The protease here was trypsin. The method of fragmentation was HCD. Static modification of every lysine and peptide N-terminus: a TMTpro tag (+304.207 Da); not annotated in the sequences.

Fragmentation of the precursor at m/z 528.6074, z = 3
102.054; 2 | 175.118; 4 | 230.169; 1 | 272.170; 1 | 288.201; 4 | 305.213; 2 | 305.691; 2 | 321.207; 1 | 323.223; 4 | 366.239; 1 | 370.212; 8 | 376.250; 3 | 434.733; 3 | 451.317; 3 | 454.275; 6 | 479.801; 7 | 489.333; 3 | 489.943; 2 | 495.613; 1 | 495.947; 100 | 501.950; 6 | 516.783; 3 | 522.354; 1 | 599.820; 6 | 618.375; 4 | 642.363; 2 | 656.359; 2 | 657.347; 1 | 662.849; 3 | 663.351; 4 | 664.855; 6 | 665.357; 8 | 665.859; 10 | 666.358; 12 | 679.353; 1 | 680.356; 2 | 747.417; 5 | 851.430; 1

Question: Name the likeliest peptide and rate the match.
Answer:
#1 ALEEERPS(+79.97)LR	99%

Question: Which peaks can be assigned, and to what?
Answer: 102.054 = Imm-E | 175.118 = y1+ | 288.201 = y2+ | 305.213 = whole tag | 305.691 = y5-H3PO4++ | 370.212 = y6-H3PO4++ | 376.250 = b1+ | 434.733 = y7-H3PO4++ | 454.275 = y4-H3PO4+ | 489.333 = b2+ | 495.947 = precursor-H3PO4+++ | 516.783 = b6++ | 599.820 = b8-H3PO4++ | 618.375 = b3+ | 656.359 = b9-H3PO4++ | 747.417 = b4+

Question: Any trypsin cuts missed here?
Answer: No, none.

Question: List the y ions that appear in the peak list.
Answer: y1 and y2.

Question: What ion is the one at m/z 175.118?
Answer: The ion y1+ gives the peak at m/z 175.118; it corresponds to the last residue (R), charge 1+.